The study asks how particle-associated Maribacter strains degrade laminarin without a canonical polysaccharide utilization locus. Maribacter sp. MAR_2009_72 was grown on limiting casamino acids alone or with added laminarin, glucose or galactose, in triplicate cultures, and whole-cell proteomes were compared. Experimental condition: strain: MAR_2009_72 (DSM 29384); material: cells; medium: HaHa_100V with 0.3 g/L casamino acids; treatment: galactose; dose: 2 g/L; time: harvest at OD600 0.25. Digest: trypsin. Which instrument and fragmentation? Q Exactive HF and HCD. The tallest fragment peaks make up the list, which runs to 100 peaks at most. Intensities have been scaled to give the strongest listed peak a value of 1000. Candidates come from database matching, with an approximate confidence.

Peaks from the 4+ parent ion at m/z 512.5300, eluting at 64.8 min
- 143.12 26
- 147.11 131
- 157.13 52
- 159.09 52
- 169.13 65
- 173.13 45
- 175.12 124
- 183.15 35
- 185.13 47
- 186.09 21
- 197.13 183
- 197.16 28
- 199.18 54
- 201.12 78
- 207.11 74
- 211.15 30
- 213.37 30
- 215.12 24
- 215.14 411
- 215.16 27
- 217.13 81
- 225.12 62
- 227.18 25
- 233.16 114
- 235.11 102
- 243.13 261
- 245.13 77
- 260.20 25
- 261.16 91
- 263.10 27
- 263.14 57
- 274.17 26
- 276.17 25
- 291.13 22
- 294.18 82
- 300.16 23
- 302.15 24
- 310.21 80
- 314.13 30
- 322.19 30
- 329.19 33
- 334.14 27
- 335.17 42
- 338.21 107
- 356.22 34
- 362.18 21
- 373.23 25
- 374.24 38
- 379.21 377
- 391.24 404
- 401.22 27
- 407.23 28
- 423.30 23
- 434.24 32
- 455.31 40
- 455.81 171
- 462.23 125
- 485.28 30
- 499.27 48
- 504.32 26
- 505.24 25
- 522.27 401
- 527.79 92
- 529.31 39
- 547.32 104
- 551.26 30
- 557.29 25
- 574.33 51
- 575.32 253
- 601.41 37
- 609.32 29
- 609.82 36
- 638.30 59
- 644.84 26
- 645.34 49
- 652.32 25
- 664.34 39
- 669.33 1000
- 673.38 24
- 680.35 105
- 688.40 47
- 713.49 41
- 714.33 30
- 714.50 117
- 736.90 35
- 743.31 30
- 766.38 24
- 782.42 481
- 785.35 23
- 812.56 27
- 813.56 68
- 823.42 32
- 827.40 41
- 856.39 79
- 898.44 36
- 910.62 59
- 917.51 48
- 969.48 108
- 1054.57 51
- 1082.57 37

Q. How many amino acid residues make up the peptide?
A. Length: 18 residues.

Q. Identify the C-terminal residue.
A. K (lysine).

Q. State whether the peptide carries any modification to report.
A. No, there is none to report.

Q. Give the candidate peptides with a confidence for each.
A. KFDAILAAYHDQGLIPFK [98%]

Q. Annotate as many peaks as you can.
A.
- y1+, 147.11
- b2+, 276.17
- y2+, 294.18
- y3+, 391.24
- b8-NH3++, 407.23
- a4+, 434.24
- b4+, 462.23
- y4+, 504.32
- y9++, 527.79
- a5+, 547.32
- b10-NH3++, 557.29
- b5+, 575.32
- y10++, 609.32
- y10++ iso1, 609.82
- y11++, 644.84
- y12++, 680.35
- b6+, 688.40
- y13++, 736.90
- y8+, 917.51
- y9+, 1054.57

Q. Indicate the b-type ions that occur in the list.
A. b2, b4, b5 and b6.

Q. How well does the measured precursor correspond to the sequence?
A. Theoretical m/z 512.5307; mass error -1.4 ppm.